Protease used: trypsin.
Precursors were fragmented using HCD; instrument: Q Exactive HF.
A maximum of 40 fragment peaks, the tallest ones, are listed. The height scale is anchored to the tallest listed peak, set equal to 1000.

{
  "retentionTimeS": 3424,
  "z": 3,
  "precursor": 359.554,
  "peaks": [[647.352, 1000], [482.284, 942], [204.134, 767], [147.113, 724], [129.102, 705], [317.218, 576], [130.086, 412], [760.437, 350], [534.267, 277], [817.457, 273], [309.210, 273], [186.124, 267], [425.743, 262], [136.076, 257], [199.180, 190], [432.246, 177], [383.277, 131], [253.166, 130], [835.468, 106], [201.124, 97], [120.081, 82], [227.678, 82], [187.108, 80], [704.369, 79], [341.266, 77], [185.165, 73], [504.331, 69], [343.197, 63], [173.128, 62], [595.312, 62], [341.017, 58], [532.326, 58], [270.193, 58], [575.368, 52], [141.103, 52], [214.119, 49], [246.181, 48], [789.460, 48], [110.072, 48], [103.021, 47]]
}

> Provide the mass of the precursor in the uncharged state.
1075.640 Da, i.e. (m/z − 1.00728) × 3.

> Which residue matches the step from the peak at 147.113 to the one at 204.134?
It works out to 57.021, which fits glycine (G) (residue mass 57.021).

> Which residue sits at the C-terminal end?
Residue: lysine (K).

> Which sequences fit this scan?
LLRVYDLGK
Conf.: almost certain

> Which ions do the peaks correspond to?
482.284,y8²⁺
204.134,y2
147.113,y1
129.102,y1-H2O
317.218,y3
130.086,y1-NH3
760.437,b6
534.267,internal RVYD
186.124,y2-H2O
425.743,y7²⁺
136.076,immonium Y
199.180,a2
432.246,y4
383.277,b3
187.108,y2-NH3
595.312,y5
532.326,internal LRVY
270.193,internal LR

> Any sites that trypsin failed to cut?
n = 1; after R3.